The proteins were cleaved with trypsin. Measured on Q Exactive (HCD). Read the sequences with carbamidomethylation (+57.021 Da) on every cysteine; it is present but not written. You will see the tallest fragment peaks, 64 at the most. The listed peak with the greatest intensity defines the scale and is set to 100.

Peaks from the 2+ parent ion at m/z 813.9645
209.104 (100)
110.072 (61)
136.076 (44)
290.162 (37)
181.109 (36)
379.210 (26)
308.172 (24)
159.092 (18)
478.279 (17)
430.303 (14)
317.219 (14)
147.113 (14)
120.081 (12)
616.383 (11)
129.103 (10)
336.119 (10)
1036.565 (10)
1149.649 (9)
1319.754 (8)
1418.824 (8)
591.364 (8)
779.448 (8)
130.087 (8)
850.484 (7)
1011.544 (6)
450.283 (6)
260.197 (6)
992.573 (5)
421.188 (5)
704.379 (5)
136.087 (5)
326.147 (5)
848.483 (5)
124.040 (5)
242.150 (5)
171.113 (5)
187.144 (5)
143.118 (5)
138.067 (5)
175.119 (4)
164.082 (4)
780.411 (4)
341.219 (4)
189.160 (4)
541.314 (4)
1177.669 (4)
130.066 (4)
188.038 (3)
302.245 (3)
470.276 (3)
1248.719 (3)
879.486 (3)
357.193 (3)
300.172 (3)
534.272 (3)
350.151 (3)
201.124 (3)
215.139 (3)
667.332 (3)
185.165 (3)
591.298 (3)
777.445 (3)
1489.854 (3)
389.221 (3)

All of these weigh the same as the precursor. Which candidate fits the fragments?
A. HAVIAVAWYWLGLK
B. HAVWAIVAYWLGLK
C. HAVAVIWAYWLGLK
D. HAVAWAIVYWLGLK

Candidate C.

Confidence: 99%
Peaks accounted for: 110.072 is H immonium | 129.103 is y1-H2O | 130.087 is y1-NH3 | 136.076 is Y immonium | 143.118 is AV-CO internal | 147.113 is y1 | 159.092 is W immonium | 171.113 is AV internal | 181.109 is a2 | 209.104 is b2 | 242.150 is AVA internal | 260.197 is y2 | 290.162 is b3-H2O | 300.172 is IW internal | 308.172 is b3 | 317.219 is y3 | 341.219 is AVAV internal | 350.151 is YW internal | 357.193 is WLG internal | 379.210 is b4 | 389.221 is b7²⁺ | 421.188 is WAY internal | 430.303 is y4 | 450.283 is a5 | 470.276 is AVIW internal | 478.279 is b5 | 534.272 is IWAY internal | 591.364 is b6 | 616.383 is y5 | 777.445 is b7 | 779.448 is y6 | 848.483 is b8 | 850.484 is y7 | 1011.544 is b9 | 1036.565 is y8 | 1149.649 is y9 | 1248.719 is y10 | 1319.754 is y11 | 1418.824 is y12 | 1489.854 is y13